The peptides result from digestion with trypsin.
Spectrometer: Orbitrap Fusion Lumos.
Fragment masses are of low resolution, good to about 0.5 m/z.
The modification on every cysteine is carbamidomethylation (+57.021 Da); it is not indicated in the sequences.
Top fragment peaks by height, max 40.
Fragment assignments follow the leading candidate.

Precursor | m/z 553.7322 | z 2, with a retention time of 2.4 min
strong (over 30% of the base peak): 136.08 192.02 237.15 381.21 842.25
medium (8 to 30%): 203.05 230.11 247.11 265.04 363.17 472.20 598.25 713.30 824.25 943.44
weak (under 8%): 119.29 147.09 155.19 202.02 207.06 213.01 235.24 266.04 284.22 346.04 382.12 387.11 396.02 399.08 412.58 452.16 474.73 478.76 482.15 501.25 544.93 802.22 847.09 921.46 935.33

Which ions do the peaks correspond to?
147.09 y1; 237.15 a2; 247.11 b2-18; 265.04 b2; 284.22 y2; 363.17 y3-18; 381.21 y3; 382.12 y3 iso1; 472.20 y8(2+); 544.93 precursor-18(2+); 598.25 y5; 713.30 y6; 824.25 y7-18; 842.25 y7; 943.44 y8

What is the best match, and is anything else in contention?
YTEDGCPHK, probability 99%

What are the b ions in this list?
b2.

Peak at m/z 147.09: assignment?
The peak at m/z 147.09 is the ion y1, which here means the last residue (K), charge 1+.

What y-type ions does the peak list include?
y1, y2, y3, y5, y6, y7 and y8.